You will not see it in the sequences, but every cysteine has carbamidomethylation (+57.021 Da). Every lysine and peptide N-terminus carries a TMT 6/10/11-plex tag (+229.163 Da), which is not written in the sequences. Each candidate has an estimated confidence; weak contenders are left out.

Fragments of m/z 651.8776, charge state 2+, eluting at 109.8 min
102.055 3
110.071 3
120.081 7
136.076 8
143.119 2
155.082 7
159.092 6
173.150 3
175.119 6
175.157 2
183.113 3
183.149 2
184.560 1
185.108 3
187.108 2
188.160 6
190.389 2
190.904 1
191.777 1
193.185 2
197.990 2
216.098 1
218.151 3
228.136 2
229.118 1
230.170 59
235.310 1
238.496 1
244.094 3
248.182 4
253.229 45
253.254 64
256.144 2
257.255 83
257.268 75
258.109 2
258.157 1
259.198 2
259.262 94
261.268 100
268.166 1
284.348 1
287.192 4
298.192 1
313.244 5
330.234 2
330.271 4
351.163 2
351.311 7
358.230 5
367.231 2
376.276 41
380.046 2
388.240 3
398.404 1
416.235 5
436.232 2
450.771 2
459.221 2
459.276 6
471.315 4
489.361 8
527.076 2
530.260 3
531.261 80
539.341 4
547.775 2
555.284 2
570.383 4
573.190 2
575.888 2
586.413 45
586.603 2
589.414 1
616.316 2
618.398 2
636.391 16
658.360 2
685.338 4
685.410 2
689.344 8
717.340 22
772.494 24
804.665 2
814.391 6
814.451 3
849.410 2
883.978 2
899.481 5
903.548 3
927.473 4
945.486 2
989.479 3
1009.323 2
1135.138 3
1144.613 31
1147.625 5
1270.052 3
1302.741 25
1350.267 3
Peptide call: GEDWPIK
Conf.: near certain, 99%
Modifications: only the fixed ones
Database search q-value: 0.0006
Fragment annotation: 102.055 -> imm E; 159.092 -> imm W; 230.170 -> cleaved tag; 259.198 -> a(1); 287.192 -> b(1); 376.276 -> y(1); 388.240 -> a(2); 416.235 -> b(2); 489.361 -> y(2); 531.261 -> b(3); 586.413 -> y(3); 689.344 -> a(4); 717.340 -> b(4); 772.494 -> y(4); 814.391 -> b(5); 899.481 -> a(6); 927.473 -> b(6); 1302.741 -> precursor

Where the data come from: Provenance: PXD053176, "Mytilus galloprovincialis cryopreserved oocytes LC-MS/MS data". The sample was taken from Mytilus galloprovincialis. The sample: material: oocytes; multiplexed conditions: seawater control, DMSO 1.5 M, ethylene glycol 1.5 M, each cryoprotectant with flash freezing or monitored slow freezing; fraction: 4. The proteins underwent trypsin digestion. The measurements were made on LTQ Orbitrap Elite.